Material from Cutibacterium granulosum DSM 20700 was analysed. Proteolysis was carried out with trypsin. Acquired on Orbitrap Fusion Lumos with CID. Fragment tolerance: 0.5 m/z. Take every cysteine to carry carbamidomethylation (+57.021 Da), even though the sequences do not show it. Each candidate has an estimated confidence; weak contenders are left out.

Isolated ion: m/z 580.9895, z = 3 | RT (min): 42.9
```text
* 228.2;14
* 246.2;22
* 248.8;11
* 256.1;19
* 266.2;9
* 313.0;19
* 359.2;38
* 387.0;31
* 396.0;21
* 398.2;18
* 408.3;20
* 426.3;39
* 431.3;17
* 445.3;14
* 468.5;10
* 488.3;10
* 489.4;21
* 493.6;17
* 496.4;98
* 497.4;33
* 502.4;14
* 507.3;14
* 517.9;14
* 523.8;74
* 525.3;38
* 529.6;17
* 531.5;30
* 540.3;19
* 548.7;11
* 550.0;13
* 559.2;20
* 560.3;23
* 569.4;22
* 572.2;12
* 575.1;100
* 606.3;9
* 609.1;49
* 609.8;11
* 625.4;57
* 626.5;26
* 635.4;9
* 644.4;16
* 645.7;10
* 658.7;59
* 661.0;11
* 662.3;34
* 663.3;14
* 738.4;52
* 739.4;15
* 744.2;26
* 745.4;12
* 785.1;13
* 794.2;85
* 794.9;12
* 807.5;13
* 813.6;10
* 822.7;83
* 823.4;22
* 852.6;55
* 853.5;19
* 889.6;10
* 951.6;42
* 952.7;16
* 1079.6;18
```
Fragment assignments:
228.2 a_3 or y_2-H2O
246.2 y_2
248.8 y_4++
256.1 b_3
359.2 y_3
396.0 b_8++
426.3 b_5
445.3 b_9++
496.4 y_4
497.4 y_4 isotope
502.4 b_10++
507.3 b_6-H2O
525.3 b_6
540.3 y_9++
550.0 b_11-H2O++
575.1 p-H2O+++
609.1 y_10++
625.4 y_5
626.5 y_5 isotope
644.4 b_7-H2O
658.7 y_11++
662.3 b_7
663.3 b_7 isotope
738.4 y_6
739.4 y_6 isotope
794.2 y_14++
822.7 y_15++
852.6 y_7
853.5 y_7 isotope
889.6 b_9
951.6 y_8
952.7 y_8 isotope
1079.6 y_9
Leading candidate: PGTGIVHQVNLEHLAR
Chance of being right: 99%
PTMs: none
Molecular formula: C76H125N25O22
Precursor mass error: +2.0 ppm
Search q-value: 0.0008
Protein match: Aconitate hydratase (acnA, U1GJL3)
Residues: 170-185
Peptide ends: one end was not made by the enzyme